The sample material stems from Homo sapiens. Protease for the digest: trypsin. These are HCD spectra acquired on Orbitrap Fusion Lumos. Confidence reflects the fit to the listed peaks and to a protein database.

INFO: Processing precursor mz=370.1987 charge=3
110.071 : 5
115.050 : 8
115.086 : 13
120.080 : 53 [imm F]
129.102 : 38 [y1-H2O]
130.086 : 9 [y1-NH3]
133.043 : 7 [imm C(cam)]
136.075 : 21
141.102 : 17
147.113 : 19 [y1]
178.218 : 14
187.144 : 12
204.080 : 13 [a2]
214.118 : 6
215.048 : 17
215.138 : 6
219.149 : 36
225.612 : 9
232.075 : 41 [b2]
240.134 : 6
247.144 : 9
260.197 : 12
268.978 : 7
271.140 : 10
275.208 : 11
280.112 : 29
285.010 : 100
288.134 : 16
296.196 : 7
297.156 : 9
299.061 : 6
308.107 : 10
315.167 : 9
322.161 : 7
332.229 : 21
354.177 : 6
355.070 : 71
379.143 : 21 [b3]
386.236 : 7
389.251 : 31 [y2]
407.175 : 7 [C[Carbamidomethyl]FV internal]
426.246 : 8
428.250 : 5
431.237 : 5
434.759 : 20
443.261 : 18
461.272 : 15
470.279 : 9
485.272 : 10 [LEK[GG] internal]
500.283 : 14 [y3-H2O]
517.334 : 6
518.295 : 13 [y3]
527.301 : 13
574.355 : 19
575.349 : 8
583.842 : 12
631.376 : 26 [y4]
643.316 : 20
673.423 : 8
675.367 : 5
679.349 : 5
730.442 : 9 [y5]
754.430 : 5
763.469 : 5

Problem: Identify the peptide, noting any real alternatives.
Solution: AC[Carbamidomethyl]FVLEK[GG]K - very high

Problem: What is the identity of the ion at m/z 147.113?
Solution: The m/z 147.113 peak is y1, meaning the last residue (K), charge 1+.